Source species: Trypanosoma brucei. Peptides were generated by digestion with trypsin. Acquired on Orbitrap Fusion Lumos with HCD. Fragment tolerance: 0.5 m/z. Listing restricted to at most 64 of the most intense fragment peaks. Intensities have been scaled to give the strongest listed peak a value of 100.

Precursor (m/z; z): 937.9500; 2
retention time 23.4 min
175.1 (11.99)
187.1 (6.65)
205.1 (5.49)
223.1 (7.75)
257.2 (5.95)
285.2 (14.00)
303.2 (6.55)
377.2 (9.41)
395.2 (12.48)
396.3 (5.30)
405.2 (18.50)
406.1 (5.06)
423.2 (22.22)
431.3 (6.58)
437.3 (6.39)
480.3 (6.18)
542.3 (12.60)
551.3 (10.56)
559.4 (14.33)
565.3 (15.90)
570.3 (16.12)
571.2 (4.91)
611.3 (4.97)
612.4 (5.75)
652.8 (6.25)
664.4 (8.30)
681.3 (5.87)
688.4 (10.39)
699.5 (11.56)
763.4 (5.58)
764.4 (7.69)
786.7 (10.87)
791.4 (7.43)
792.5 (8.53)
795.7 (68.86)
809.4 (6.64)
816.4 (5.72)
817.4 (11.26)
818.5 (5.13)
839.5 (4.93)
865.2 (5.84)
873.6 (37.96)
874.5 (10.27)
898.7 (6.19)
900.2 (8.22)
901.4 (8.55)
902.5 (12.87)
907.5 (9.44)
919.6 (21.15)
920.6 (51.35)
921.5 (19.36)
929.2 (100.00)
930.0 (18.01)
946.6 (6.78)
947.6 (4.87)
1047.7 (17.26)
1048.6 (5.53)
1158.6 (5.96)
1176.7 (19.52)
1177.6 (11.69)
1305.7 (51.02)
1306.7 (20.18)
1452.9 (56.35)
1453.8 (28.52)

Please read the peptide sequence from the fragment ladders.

Precursor (2+) at m/z 937.9500: neutral mass 1873.885 Da.

y ladder (C-terminus first), start = water + proton (19.018):
y1 175.1: +156.1 = R
y2 303.2: +128.1 = K/Q
y3 431.3: +128.1 = K/Q
y4 559.4: +128.1 = K/Q
y5 688.4: +129.0 = E
y6 817.4: +129.0 = E
y7 946.6: +129.2 = E
y8 1047.7: +101.1 = T
y9 1176.7: +129.0 = E
y10 1305.7: +129.0 = E
y11 1452.9: +147.2 = F
Beyond the last y ion, up to the whole peptide (MH+): 422.0 = a stretch that the mass alone does not identify

b series from the N-terminal end, starting value H+ (1.007):
b 187.1: +186.1 = possibly W, or A + D, or E + G, or S + V
b 423.2: +236.1 = possibly H + V
b 570.3: +147.1 = F
b 699.5: +129.2 = E

That gives [186.1][236.1]FEETEEE(K/Q)(K/Q)(K/Q)R; these steps do not settle the rest.

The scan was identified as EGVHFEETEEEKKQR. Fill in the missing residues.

186.1 Da is EG, whose residues add up to 186.064.
236.1 Da is VH, whose residues add up to 236.127.
Calculated mass 1873.881 Da; observed 1873.885 Da.

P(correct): 0.99
Explained peaks: y1+ (175.1); b2+ (187.1); y2-H2O+ (285.2); y2+ (303.2); a4+ (395.2); b4-H2O+ (405.2); b4-H2O+ iso1 (406.1); b4+ (423.2); y3+ (431.3); a5+ or y4-NH3+ (542.3); y4+ (559.4); b5+ (570.3); b5+ iso1 (571.2); b6-H2O+ (681.3); y5+ (688.4); b6+ (699.5); y12++ (795.7); y6+ (817.4); y6+ iso1 (818.5); y14++ (873.6); a8+ (901.4); parent-H2O++ (929.2); y7+ (946.6); y7+ iso1 (947.6); y8+ (1047.7); y8+ iso1 (1048.6); y9-H2O+ (1158.6); y9+ (1176.7); y9+ iso1 (1177.6); y10+ (1305.7); y10+ iso1 (1306.7); y11+ (1452.9); y11+ iso1 (1453.8)